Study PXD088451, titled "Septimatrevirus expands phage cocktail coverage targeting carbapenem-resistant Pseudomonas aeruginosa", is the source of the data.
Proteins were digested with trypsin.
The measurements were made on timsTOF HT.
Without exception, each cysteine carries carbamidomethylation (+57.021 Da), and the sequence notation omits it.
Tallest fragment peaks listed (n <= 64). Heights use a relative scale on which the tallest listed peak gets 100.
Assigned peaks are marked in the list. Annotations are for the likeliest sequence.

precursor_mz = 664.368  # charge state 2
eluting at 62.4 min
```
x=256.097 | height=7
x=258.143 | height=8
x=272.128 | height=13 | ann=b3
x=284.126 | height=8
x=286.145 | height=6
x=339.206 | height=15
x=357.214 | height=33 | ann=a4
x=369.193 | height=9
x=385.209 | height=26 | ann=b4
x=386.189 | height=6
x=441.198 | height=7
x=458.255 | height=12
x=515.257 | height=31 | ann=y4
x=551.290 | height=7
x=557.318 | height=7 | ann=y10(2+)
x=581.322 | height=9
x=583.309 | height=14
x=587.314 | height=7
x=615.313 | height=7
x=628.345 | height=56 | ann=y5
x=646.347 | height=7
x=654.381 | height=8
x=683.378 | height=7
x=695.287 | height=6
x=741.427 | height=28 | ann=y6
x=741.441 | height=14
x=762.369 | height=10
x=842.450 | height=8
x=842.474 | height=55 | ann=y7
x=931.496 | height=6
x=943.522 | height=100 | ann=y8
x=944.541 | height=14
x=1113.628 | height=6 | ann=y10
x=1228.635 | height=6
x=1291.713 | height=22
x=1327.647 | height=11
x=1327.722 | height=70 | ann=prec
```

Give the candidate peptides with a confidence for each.
VN[Deamidated]GITTLIENPR
Probability: 98%

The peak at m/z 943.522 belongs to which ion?
For m/z 943.522, the assignment is y8: the last 8 residues (TTLIENPR), charge 1+.

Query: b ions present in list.
b3 and b4.

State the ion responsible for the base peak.
What appears at m/z 943.522 is y8, namely the last 8 residues (TTLIENPR), charge 1+.

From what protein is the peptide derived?
Uncharacterized protein (A0A6M4B9T0, Pseudomonas phage), residues 639 to 650.